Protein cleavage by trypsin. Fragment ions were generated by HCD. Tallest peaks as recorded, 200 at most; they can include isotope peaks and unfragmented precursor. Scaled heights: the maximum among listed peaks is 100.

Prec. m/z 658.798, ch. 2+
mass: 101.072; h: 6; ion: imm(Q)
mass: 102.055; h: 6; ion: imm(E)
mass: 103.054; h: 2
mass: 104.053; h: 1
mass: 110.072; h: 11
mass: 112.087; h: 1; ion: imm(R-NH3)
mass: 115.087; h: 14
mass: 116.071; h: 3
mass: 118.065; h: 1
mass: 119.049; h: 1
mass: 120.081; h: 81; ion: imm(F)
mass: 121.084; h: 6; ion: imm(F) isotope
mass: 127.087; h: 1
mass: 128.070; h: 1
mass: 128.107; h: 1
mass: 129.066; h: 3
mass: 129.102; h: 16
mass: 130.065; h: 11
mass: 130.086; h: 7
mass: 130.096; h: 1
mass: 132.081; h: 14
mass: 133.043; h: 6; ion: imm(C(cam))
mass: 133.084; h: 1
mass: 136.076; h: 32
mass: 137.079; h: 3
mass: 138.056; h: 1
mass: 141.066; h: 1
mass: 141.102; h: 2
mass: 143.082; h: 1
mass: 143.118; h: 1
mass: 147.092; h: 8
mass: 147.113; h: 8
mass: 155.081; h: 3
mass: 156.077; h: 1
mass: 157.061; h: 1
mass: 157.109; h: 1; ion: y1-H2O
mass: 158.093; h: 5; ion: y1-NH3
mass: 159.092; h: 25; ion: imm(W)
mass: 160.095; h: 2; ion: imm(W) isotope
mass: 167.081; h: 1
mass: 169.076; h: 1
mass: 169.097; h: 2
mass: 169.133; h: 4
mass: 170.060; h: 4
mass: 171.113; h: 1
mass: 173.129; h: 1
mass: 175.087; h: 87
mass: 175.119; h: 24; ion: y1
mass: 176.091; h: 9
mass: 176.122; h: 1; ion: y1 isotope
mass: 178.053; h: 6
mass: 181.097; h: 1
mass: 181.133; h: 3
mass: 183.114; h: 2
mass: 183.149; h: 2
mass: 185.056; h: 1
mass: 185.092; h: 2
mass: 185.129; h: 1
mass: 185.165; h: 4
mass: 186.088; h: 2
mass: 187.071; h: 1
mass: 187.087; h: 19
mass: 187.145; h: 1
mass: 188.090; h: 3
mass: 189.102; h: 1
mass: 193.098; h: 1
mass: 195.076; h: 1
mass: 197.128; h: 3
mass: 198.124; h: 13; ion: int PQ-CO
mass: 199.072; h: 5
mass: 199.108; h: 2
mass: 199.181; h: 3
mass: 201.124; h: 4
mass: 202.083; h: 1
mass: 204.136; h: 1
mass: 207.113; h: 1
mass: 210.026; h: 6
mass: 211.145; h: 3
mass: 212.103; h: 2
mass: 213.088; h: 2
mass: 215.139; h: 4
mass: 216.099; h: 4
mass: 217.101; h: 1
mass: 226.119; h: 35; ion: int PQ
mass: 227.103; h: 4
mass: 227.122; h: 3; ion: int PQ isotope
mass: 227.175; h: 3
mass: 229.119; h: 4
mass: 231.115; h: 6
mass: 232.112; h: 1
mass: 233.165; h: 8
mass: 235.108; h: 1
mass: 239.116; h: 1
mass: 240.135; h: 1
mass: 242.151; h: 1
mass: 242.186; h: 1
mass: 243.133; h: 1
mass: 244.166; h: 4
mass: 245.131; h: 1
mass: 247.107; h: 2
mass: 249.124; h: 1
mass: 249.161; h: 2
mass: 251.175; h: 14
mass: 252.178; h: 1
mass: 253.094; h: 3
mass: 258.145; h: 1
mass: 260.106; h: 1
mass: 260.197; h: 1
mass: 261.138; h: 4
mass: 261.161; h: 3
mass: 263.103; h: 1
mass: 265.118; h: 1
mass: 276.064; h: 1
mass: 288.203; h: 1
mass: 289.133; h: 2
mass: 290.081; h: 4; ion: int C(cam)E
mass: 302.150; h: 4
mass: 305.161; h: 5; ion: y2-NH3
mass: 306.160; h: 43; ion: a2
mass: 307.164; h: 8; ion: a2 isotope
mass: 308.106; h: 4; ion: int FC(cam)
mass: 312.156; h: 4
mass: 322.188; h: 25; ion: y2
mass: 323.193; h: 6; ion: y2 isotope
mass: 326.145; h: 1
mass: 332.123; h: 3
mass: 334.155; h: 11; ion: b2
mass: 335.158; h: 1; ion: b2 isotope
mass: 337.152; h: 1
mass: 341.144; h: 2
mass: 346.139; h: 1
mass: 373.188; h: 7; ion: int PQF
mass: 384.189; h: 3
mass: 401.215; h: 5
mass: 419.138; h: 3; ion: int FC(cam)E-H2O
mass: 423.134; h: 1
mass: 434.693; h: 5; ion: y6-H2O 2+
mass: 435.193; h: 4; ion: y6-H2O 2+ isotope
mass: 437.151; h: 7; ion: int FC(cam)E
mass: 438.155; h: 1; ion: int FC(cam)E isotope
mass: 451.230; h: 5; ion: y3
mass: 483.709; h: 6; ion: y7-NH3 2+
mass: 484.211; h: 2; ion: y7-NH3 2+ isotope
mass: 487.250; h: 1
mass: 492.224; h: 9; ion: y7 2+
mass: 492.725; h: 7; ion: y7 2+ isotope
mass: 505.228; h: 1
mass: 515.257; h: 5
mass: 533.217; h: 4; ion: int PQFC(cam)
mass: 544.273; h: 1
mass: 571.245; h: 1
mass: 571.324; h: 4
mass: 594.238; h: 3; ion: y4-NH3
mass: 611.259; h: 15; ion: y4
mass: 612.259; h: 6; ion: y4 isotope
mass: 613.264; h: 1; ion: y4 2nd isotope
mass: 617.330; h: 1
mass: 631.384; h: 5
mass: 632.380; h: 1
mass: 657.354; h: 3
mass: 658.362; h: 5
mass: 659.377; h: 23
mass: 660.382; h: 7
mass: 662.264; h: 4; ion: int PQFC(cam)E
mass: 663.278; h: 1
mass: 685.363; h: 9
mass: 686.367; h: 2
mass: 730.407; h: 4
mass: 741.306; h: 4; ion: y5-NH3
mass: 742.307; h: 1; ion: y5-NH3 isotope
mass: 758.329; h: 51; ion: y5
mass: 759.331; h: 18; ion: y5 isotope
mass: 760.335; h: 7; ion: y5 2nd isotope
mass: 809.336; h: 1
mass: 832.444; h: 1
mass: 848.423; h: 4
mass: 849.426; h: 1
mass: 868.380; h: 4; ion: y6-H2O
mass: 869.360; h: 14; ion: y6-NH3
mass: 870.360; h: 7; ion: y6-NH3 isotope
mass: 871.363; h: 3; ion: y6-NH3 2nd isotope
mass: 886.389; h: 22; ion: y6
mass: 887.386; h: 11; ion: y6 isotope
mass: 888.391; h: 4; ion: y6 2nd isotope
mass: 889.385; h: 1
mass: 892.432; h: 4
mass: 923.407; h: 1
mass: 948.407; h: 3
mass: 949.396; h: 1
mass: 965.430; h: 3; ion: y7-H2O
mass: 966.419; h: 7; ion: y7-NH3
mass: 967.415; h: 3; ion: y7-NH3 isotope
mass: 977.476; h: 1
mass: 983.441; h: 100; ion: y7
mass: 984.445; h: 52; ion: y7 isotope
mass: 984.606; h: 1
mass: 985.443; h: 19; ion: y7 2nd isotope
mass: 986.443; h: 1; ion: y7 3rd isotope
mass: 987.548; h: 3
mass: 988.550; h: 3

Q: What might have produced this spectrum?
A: FWPQFC(cam)EFR
Assignment confidence: very high
Not ruled out: none found

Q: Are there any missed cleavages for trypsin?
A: No.

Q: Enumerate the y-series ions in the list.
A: y1, y2, y3, y4, y5, y6 and y7.

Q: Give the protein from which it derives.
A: Regulator of G-protein signaling 22 (RGS22, Q8NE09), residues 1130 to 1138.

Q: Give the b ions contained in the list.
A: b2.